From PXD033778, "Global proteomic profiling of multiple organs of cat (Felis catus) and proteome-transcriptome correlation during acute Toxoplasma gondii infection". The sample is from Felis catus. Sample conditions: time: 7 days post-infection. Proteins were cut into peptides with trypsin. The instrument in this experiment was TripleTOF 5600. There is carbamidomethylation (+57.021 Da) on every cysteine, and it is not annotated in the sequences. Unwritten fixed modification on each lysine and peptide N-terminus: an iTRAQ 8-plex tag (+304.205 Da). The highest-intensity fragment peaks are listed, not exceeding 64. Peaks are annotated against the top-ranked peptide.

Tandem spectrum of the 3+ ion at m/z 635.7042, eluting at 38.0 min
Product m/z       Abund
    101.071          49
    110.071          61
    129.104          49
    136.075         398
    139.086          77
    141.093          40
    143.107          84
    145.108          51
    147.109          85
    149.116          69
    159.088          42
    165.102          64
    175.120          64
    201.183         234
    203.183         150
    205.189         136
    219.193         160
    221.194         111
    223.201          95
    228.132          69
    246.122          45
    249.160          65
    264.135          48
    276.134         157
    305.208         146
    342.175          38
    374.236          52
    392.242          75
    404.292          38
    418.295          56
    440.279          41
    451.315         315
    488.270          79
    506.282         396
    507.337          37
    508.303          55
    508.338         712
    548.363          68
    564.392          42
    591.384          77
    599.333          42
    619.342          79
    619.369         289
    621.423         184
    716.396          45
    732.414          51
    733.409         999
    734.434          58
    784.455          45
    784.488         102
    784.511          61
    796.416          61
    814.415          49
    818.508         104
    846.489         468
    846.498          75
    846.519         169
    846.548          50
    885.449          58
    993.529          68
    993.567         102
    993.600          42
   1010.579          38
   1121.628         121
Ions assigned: {"451.315": "y1 +K", "508.338": "y2 +G", "621.423": "y3 +I", "784.488": "y4 +Y", "392.242": "b1 +S", "506.282": "b2 +N", "619.369": "b3 +L", "733.409": "b4 +N", "846.498": "b5 +I", "993.567": "b6 +F", "1121.628": "b7 +Q", "488.270": "b2-H2O", "716.396": "b4-NH3", "591.384": "a3", "228.132": "internal-NL", "276.134": "internal-FQ", "342.175": "internal-NLN", "101.071": "imm. Q", "136.075": "imm. Y"}
Assignment: SNLNIFQYIGK, 99%
Formula: C74[13C]14H141N21[15N]2O23
Calculated monoisotopic mass: 1904.0981 Da
Mass error: -3.8 ppm